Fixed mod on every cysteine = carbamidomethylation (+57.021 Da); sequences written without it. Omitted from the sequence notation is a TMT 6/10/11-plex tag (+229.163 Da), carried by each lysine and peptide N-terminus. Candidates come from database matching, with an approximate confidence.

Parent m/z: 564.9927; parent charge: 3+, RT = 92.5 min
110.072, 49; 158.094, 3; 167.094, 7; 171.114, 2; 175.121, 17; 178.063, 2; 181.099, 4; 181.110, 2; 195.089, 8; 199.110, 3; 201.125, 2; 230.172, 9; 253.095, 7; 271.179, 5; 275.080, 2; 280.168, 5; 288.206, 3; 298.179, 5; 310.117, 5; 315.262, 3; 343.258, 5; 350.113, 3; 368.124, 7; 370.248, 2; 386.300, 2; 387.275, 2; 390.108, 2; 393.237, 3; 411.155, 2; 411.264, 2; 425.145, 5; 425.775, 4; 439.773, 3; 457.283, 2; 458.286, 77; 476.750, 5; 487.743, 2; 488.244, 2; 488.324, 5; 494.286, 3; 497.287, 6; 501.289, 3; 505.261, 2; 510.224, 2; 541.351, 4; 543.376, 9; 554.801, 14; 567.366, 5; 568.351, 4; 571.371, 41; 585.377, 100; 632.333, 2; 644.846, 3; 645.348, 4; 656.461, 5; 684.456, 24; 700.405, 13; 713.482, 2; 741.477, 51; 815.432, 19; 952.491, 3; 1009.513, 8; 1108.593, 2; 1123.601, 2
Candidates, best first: {"LDILGHDDPTVIR": "99%"}
Mods: only the fixed ones | Calculated monoisotopic mass: 1691.9409 Da | Mass error: +9.1 ppm | Cleavages seen: 12 of 12 | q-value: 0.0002 | Protein match: DNA polymerase III PolC-type (polC, B8FYI4) | Organism: Desulfitobacterium hafniense | Stretches of unproven order: none
Marked peaks:
ion	m/z
imm H	110.072
y1-NH3	158.094
internal GH-CO	167.094
internal LG	171.114
y1	175.121
internal PT-H2O	181.099
internal GH	195.089
internal PT	199.110
internal TV	201.125
tag ion	230.172
internal HD	253.095
y2-NH3	271.179
internal PTV-H2O	280.168
y2	288.206
internal PTV	298.179
internal GHD	310.117
a1	315.262
b1	343.258
internal HDD	368.124
y3-NH3	370.248
y3	387.275
internal PTVI	411.264
internal GHDD	425.145
b6++	439.773
b2	458.286
y8++	476.750
y4	488.324
b7++	497.287
y9++	505.261
a3	543.376
b8++	554.801
y5-H2O	567.366
y5-NH3	568.351
b3	571.371
y5	585.377
b10-H2O++	644.846
b10-H2O++ isotope	645.348
a4	656.461
b4	684.456
y6	700.405
a5	713.482
b5	741.477
y7	815.432
y8	952.491
y9	1009.513
b8	1108.593

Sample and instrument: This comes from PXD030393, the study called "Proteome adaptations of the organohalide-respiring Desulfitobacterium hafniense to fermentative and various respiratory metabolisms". The material is from Desulfitobacterium hafniense DCB-2. Sample details: strain: DCB-2; material: cells; extract: OFF-Gel peptide fraction; fraction: 01. Protease: trypsin. Spectra were recorded on Orbitrap Fusion Lumos using HCD fragmentation.